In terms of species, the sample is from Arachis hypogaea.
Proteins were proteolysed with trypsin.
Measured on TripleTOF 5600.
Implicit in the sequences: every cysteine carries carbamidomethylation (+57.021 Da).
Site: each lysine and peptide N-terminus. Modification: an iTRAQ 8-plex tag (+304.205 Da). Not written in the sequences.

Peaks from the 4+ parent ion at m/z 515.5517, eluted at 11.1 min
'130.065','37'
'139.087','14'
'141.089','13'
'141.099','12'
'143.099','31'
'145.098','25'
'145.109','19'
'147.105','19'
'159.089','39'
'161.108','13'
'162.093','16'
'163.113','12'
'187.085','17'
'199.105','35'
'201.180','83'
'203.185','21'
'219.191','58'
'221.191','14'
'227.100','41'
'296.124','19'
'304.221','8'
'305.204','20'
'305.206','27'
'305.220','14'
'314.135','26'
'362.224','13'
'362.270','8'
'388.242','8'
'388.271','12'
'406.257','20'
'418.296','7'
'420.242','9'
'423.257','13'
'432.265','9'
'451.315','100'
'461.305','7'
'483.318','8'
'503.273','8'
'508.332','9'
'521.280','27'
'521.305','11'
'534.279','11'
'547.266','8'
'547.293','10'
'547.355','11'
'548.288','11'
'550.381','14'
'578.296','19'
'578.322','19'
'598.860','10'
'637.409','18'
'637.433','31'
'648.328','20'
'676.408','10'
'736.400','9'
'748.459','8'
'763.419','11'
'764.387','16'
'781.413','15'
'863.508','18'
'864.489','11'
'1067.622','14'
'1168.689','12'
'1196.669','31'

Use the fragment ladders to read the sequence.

A precursor at m/z 515.5517 with charge 4+ means a neutral mass of 2058.178 Da.

Reading from the C-terminal end, the y series starts at water plus a proton (19.018):
y1 451.315: +432.297 = K(+304.21)
y2 550.381: +99.066 = V
y3 637.409: +87.028 = S
y5 863.508: +226.099 = a gap (could be E + P, in either order)
The last y ion falls 1195.68 short of MH+, which corresponds to a stretch that the mass alone does not identify

b series | from N-terminus | start H+ (1.007):
b1 406.257: +405.250 = T with the terminal +304.21
b2 521.280: +115.023 = maybe D
b3 578.296: +57.016 = G
b4 764.387: +186.091 = W
b5 1196.669: +432.282 = K(+304.21)

What the steps support is T<115.023>GWK<226.099>SVK; they leave the rest open.

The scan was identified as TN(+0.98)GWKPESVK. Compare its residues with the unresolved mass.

- N(+0.98): calculated 115.027, observed 115.023
- PE: calculated 226.095, observed 226.099
Its calculated mass is 2058.188 Da, and the precursor gives 2058.178.

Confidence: 0.99
Fragment assignments: 159.089: imm(W), 406.257: b1, 423.257: y5-H2O(2+), 432.265: y5(2+), 451.315: y1, 503.273: b2-H2O, 521.280: b2, 550.381: y2, 578.296: b3, 637.409: y3, 748.459: y4-H2O, 764.387: b4, 863.508: y5, 1168.689: a5, 1196.669: b5